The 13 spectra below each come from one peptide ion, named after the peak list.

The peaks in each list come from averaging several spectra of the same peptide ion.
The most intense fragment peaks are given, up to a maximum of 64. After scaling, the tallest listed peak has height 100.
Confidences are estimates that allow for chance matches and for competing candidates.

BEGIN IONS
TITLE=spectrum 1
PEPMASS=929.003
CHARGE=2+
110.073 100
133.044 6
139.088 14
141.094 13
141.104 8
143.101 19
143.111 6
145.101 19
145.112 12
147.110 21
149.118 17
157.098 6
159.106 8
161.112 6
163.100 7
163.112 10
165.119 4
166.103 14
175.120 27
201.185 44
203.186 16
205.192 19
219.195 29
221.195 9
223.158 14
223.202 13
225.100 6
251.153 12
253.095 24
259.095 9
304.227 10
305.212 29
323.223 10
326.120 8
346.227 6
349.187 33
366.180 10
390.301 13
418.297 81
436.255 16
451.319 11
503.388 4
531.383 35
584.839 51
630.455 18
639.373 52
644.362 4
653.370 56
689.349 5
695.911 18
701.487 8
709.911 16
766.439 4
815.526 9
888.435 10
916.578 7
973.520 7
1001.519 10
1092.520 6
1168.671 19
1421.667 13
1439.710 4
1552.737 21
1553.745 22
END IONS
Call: (itraq8)-LLVANTHDHILC(cam)F (99%)
Monoisotopic mass: 1855.9921 Da
Labelled peaks: 110.07 is imm H | 133.04 is imm C(cam) | 305.21 is whole tag | 326.12 is y2 | 366.18 is int DHI | 390.30 is a1 | 418.30 is b1 | 503.39 is a2 | 531.38 is b2 | 584.84 is b8(2+) | 630.46 is b3 | 644.36 is b9-18(2+) | 653.37 is b9(2+) | 689.35 is y5 | 701.49 is b4 | 709.91 is b10(2+) | 766.44 is b11(2+) | 815.53 is b5 | 916.58 is b6 | 1168.67 is b8 | 1439.71 is y12

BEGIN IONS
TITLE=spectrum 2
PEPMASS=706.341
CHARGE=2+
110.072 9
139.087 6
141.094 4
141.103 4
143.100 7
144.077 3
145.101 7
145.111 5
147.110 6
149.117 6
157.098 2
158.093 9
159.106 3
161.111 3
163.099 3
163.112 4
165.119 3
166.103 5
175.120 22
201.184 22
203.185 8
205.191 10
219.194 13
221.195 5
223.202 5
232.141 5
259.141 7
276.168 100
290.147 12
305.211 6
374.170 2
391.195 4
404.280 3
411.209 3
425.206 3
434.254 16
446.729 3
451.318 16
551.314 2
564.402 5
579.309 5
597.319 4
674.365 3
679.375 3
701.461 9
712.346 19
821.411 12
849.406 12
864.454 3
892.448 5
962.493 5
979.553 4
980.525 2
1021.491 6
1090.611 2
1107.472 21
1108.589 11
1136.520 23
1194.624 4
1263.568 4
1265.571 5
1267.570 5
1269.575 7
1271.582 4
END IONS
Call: (itraq8)-Q(pyro)YQNAEDTR (99%)
Monoisotopic mass: 1410.6682 Da
Labelled peaks: 158.09 is y1-17 | 175.12 is y1 | 259.14 is y2-17 | 276.17 is y2 | 305.21 is whole tag | 374.17 is y3-17 | 391.20 is y3 | 551.31 is a2 | 579.31 is b2 | 679.38 is a3 | 821.41 is b4 | 864.45 is a5 | 892.45 is b5 | 1021.49 is b6 | 1136.52 is b7

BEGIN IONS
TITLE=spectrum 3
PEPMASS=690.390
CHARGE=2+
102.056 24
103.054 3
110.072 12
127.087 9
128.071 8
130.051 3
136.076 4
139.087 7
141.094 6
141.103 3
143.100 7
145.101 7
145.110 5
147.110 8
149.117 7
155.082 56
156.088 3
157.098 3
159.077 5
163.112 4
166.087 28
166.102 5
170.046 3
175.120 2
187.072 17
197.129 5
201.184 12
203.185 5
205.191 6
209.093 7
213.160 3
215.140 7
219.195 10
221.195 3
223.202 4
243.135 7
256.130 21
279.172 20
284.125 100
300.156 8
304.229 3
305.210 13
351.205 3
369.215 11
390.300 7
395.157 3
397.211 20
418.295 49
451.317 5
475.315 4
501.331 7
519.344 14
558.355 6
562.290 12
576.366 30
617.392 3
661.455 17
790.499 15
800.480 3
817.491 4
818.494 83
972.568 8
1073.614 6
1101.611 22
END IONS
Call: (itraq8)-LTGLEPGELF (99%)
Monoisotopic mass: 1378.7651 Da
Labelled peaks: 102.06 is imm E | 166.09 is y1 | 279.17 is y2 | 284.13 is int EPG | 300.16 is int GLE | 305.21 is whole tag | 390.30 is a1 | 397.21 is int GLEP | 418.30 is b1 | 501.33 is b2-18 | 519.34 is b2 | 558.36 is b3-18 | 562.29 is y5 | 576.37 is b3 | 790.50 is a5 | 800.48 is b5-18 | 818.49 is b5 | 972.57 is b7 | 1073.61 is a8 | 1101.61 is b8

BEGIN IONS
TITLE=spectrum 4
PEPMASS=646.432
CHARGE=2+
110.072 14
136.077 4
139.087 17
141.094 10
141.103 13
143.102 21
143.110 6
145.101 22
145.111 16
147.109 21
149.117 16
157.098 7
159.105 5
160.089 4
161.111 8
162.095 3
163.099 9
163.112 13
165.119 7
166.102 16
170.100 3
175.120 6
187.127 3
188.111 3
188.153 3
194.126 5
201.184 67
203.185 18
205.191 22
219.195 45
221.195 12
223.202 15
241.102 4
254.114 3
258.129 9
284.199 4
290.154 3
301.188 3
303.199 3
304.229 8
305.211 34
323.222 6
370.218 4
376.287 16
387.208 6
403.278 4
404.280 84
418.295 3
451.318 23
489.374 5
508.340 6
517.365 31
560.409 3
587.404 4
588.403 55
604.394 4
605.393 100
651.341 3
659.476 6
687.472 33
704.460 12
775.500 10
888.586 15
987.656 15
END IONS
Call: (itraq8)-VIAVPGK(itraq8) (99%)
Monoisotopic mass: 1290.8485 Da
Labelled peaks: 284.20 is int IAV | 305.21 is whole tag | 376.29 is a1 | 404.28 is b1 | 451.32 is y1 | 489.37 is a2 | 508.34 is y2 | 517.37 is b2 | 560.41 is a3 | 588.40 is b3 | 605.39 is y3 | 659.48 is a4 | 687.47 is b4 | 704.46 is y4 | 775.50 is y5 | 888.59 is y6

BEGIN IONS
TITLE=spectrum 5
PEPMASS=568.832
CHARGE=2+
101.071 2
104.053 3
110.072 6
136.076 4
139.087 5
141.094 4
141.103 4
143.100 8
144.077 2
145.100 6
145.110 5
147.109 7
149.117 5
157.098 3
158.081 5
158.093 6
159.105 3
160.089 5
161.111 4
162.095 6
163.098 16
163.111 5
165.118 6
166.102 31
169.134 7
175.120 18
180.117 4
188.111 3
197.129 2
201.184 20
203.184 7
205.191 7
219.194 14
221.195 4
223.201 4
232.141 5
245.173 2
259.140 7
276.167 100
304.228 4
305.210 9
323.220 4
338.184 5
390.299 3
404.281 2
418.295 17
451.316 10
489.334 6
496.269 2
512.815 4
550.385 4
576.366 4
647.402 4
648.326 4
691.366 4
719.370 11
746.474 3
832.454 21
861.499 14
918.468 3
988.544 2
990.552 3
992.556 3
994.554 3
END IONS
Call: (itraq8)-LASAVDTR (99%)
Monoisotopic mass: 1135.6504 Da
Labelled peaks: 158.09 is y1-17 | 175.12 is y1 | 259.14 is y2-17 | 276.17 is y2 | 305.21 is whole tag | 390.30 is a1 | 418.30 is b1 | 489.33 is b2 | 576.37 is b3 | 647.40 is b4 | 648.33 is y6 | 719.37 is y7 | 746.47 is b5 | 861.50 is b6

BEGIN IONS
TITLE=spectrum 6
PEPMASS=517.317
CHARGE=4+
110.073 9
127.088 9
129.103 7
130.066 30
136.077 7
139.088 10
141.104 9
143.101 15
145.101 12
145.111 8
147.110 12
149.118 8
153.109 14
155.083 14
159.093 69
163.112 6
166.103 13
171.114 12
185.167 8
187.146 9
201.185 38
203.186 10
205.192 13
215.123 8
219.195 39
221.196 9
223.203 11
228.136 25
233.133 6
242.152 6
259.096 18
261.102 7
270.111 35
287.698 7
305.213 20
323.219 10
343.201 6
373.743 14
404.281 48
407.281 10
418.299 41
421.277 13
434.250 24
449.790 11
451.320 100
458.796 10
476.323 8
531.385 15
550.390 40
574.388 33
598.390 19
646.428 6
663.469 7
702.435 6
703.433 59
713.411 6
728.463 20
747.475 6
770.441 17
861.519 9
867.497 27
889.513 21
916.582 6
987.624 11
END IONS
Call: (itraq8)-VAVATIGAVLPGDFK(itraq8) (99%)
Monoisotopic mass: 2065.2397 Da
Labelled peaks: 228.14 is int GAV | 242.15 is int AVA | 270.11 is int PGD | 305.21 is whole tag | 343.20 is int AVAT | 404.28 is b1 | 434.25 is y5(2+) | 451.32 is y1 | 574.39 is b3 | 598.39 is y2 | 713.41 is y3 | 728.46 is b5-18 | 770.44 is y4 | 867.50 is y5 | 916.58 is b7 | 987.62 is b8

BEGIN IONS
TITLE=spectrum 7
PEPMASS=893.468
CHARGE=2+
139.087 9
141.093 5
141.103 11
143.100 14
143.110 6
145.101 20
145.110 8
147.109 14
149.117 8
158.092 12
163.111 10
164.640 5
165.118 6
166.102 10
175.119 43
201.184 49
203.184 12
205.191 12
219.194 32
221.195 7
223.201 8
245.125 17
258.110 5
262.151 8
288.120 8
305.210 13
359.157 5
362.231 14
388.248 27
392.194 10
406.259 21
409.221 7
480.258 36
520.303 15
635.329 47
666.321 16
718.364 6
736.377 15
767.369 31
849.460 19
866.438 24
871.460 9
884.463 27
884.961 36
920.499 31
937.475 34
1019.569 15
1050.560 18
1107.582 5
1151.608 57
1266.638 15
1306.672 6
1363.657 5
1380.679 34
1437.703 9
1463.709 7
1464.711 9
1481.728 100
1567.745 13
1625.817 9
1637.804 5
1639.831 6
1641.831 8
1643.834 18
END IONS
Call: (itraq8)-TNDTLAVTGEAFSR (99%)
Monoisotopic mass: 1784.9211 Da
Labelled peaks: 158.09 is y1-17 | 175.12 is y1 | 245.13 is y2-17 | 258.11 is int GEA | 262.15 is y2 | 288.12 is int TGE | 305.21 is whole tag | 359.16 is int TGEA | 392.19 is y3-17 | 406.26 is b1 | 409.22 is y3 | 480.26 is y4 | 520.30 is b2 | 635.33 is b3 | 666.32 is y6 | 718.36 is b4-18 | 736.38 is b4 | 767.37 is y7 | 849.46 is b5 | 866.44 is y8 | 884.46 is precursor-18(2+) | 884.96 is precursor-17(2+) | 920.50 is b6 | 937.48 is y9 | 1019.57 is b7 | 1050.56 is y10 | 1151.61 is y11 | 1266.64 is y12 | 1306.67 is b10 | 1363.66 is y13-17 | 1380.68 is y13

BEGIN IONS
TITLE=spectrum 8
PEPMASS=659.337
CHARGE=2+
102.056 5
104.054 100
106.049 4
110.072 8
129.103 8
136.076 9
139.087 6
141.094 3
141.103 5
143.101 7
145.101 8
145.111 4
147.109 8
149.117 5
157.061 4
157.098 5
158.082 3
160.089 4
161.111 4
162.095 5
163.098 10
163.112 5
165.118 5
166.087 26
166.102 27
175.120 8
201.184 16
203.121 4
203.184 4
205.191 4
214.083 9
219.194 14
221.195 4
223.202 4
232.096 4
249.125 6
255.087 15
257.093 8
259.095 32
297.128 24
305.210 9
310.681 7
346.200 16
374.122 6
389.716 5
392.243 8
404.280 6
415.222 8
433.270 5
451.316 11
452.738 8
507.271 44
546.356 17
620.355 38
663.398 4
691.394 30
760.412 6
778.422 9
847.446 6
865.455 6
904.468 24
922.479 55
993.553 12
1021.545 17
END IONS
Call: (itraq8)-SDLASSGVMF (99%)
Monoisotopic mass: 1316.6589 Da
Labelled peaks: 104.05 is imm M | 129.10 is int GV-28 | 157.10 is int GV | 166.09 is y1 | 214.08 is int SSG-18 | 232.10 is int SSG | 297.13 is y2 | 305.21 is whole tag | 392.24 is b1 | 507.27 is b2 | 620.36 is b3 | 663.40 is a4 | 691.39 is b4 | 760.41 is b5-18 | 778.42 is b5 | 847.45 is b6-18 | 865.46 is b6 | 904.47 is b7-18 | 922.48 is b7 | 993.55 is a8 | 1021.55 is b8

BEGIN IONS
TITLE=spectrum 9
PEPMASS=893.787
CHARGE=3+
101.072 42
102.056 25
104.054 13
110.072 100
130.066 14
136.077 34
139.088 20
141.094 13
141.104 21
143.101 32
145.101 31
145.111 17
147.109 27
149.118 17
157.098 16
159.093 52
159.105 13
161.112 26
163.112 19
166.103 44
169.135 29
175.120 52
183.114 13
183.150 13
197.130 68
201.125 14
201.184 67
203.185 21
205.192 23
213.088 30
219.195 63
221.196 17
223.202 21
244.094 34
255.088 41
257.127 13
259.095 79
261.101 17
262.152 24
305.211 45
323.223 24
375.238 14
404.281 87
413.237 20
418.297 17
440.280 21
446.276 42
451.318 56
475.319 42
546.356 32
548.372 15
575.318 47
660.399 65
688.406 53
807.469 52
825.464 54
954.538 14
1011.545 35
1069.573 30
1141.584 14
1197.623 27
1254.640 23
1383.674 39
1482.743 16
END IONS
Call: (itraq8)-VAANFFDQVENEWHLEAISR (99%)
Monoisotopic mass: 2678.3396 Da
Labelled peaks: 101.07 is imm Q | 102.06 is imm E | 110.07 is imm H | 159.09 is imm W | 175.12 is y1 | 183.11 is int IS-18 | 201.13 is int IS | 244.09 is int DQ | 257.13 is int AAN | 262.15 is y2 | 305.21 is whole tag | 375.24 is y3 | 404.28 is b1 | 413.24 is y7(2+) | 446.28 is y4 | 475.32 is b2 | 546.36 is b3 | 575.32 is y5 | 660.40 is b4 | 688.41 is y6 | 807.47 is b5 | 825.46 is y7 | 954.54 is b6 | 1011.55 is y8 | 1069.57 is b7 | 1197.62 is b8 | 1254.64 is y10 | 1383.67 is y11 | 1482.74 is y12

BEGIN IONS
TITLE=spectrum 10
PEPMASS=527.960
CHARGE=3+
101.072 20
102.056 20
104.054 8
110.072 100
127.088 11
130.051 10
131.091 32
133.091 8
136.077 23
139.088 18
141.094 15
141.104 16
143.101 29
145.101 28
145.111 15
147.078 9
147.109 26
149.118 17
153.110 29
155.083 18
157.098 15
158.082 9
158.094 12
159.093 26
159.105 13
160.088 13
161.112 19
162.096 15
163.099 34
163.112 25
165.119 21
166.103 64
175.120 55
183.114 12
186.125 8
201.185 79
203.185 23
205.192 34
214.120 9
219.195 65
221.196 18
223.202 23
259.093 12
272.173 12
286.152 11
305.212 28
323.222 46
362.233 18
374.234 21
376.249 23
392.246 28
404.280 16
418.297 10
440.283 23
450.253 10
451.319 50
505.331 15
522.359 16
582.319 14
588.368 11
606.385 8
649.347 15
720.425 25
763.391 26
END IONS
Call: (itraq8)-SLTNVNAQFQR (90%)
Monoisotopic mass: 1580.8578 Da
Labelled peaks: 101.07 is imm Q | 158.09 is y1-17 | 175.12 is y1 | 286.15 is y2-17 | 305.21 is whole tag | 392.25 is b1 | 450.25 is y3 | 505.33 is b2 | 588.37 is b3-18 | 606.39 is b3 | 649.35 is y5 | 720.43 is b4 | 763.39 is y6

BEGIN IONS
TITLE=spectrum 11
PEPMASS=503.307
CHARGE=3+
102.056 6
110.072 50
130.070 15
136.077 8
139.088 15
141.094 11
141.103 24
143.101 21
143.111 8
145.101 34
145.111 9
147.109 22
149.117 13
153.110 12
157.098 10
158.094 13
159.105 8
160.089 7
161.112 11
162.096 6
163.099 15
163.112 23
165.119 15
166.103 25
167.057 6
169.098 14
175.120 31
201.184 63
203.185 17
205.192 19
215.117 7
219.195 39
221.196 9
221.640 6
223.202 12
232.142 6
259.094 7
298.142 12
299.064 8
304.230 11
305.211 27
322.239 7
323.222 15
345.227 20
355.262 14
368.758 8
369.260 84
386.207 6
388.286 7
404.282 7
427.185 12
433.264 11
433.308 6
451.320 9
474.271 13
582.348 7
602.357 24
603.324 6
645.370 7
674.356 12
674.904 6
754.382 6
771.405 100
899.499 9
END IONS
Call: (itraq8)-K(itraq8)PAEELGR (99%)
Monoisotopic mass: 1506.8980 Da
Labelled peaks: 102.06 is imm E | 158.09 is y1-17 | 175.12 is y1 | 215.12 is y2-17 | 232.14 is y2 | 298.14 is int PAE | 305.21 is whole tag | 345.23 is y3 | 369.26 is b1(2+) | 386.21 is y7(2+) | 427.19 is int PAEE | 474.27 is y4 | 582.35 is b5(2+) | 674.36 is y6 | 754.38 is y7-17 | 771.41 is y7

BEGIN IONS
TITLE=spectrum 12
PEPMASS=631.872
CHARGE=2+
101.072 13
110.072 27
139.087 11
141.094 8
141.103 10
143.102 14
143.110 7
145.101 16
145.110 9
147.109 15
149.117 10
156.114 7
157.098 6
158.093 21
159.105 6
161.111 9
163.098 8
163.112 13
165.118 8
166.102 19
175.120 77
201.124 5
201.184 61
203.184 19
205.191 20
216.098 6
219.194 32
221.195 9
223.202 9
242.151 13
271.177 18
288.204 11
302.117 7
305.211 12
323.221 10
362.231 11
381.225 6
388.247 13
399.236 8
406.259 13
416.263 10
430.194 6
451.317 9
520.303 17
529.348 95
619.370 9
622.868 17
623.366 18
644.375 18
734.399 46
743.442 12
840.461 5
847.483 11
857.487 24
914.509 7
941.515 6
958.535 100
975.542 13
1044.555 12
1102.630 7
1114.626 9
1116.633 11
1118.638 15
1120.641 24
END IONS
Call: (itraq8)-TNVDLQIR (99%)
Monoisotopic mass: 1261.7297 Da
Labelled peaks: 101.07 is imm Q | 158.09 is y1-17 | 175.12 is y1 | 242.15 is int LQ | 271.18 is y2-17 | 288.20 is y2 | 305.21 is whole tag | 399.24 is y3-17 | 406.26 is b1 | 416.26 is y3 | 520.30 is b2 | 529.35 is y4 | 619.37 is b3 | 622.87 is precursor-18(2+) | 623.37 is precursor-17(2+) | 644.38 is y5 | 734.40 is b4 | 743.44 is y6 | 840.46 is y7-17 | 847.48 is b5 | 857.49 is y7 | 975.54 is b6

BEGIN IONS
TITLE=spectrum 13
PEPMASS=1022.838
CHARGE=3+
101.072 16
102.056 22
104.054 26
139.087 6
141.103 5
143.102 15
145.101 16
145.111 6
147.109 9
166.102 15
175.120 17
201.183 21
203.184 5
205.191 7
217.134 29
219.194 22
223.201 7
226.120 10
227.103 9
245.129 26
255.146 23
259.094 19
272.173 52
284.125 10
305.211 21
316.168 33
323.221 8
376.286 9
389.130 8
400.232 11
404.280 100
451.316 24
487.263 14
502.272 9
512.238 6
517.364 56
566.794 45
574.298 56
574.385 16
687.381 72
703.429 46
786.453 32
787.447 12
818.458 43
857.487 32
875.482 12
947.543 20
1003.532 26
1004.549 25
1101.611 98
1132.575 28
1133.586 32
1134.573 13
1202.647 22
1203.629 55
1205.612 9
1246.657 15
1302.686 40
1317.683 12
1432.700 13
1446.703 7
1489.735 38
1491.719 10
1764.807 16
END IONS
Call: (itraq8)-VLGEN(deam)GQEAVGSMGDDTPFAVLSSQPR (99%)
Monoisotopic mass: 3065.4918 Da
Labelled peaks: 101.07 is imm Q | 102.06 is imm E | 104.05 is imm M | 175.12 is y1 | 217.13 is int PF-28 | 226.12 is int QP | 245.13 is int PF | 255.15 is y2-17 | 272.17 is y2 | 305.21 is whole tag | 316.17 is int PFA | 376.29 is a1 | 389.13 is int GDDT | 400.23 is y3 | 404.28 is b1 | 487.26 is y4 | 517.36 is b2 | 574.30 is y5 | 574.39 is b3 | 687.38 is y6 | 703.43 is b4 | 786.45 is y7 | 787.45 is y7 isotope | 818.46 is b5 | 857.49 is y8 | 875.48 is b6 | 1003.53 is b7 | 1004.55 is y9 | 1101.61 is y10 | 1132.58 is b8 | 1133.59 is b8 isotope | 1134.57 is b8 2nd isotope | 1202.65 is y11 | 1203.63 is b9 | 1302.69 is b10 | 1317.68 is y12 | 1432.70 is y13 | 1489.74 is y14 | 1764.81 is y17

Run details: Material from Escherichia coli was analysed. Fragmentation mode: HCD.